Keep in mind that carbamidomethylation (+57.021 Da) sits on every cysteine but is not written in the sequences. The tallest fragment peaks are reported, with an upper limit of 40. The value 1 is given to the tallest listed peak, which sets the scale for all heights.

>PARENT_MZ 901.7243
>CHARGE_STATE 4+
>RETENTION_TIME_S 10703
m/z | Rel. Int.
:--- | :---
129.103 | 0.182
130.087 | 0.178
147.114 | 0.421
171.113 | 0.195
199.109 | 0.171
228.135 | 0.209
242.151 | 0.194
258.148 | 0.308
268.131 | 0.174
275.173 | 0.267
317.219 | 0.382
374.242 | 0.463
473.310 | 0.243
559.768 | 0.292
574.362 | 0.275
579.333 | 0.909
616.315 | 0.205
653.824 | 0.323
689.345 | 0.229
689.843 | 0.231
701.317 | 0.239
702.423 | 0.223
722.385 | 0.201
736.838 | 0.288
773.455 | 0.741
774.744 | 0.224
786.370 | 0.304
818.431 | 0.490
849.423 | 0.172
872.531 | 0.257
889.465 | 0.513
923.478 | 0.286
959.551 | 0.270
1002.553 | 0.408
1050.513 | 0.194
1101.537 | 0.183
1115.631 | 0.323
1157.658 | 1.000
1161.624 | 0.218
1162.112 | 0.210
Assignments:
mz,ion
147.114,y1+
275.173,y2+
374.242,y3+
473.310,y4+
574.362,y5+
702.423,y6+
773.455,y7+
872.531,y8+
959.551,y9+
1157.658,y11+
579.333,y11++
849.423,b7+
653.824,b12++
689.345,b13++
923.478,b17++
129.103,y1-H2O+
130.087,y1-NH3+
258.148,y2-NH3+
559.768,b10-H2O++
616.315,b11-H2O++
1101.537,b22-NH3++
171.113,internal LG
199.109,internal PT
228.135,internal NL
242.151,internal LQ
689.843,b13++ isotope
Peptide matches:
#1 SVRNYTQEASLGALQNLTAGSGPMPTSVAQTVVQK [high]
Chemical formula: C153H255N45O53S | Calculated monoisotopic mass: 3602.8363 Da | Error: +8.8 ppm | Matched intensity: 67% | Protein: Plakophilin-2 (PKP2, Q99959) | Residues: 693-727 | Species: Homo sapiens | Residues whose order the peaks leave open: S1-Q7, E8-G12, L14-L17, T18-M24, P25-T26

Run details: Organism(s): Homo sapiens. The digesting enzyme was trypsin. For these spectra the fragmentation method was HCD.